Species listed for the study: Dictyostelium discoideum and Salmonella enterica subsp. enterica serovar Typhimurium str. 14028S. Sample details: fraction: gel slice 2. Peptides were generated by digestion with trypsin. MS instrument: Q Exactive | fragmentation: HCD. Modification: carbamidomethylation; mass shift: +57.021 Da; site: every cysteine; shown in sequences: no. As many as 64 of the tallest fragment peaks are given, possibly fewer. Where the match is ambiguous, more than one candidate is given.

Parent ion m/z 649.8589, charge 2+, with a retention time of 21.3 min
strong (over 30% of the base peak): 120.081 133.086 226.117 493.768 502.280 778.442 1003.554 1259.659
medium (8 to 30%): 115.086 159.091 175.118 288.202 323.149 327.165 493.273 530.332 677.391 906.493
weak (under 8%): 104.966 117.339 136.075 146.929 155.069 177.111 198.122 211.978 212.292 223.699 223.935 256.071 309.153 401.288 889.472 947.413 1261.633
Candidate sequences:
1. [-17.0265]-QAIPQTFEILR: very strong, 99%
Chemical formula: C60H95N15O17
Theoretical neutral mass: 1297.7030 Da
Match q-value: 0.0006
Taxon: Dictyostelium discoideum
Precursor neutral mass: 1297.703 Da
Order taken from the database: Q1-I3
Peak labels: F immonium (120.081), y1 (175.118), PQ-CO internal (198.122), PQ internal (226.117), y2 (288.202), PQT-H2O internal (309.153), PQT internal (327.165), y3 (401.288), y8-H2O++ (493.273), y8-NH3++ (493.768), y8++ (502.280), y4 (530.332), y5 (677.391), y6 (778.442), y7-NH3 (889.472), y7 (906.493), y8 (1003.554)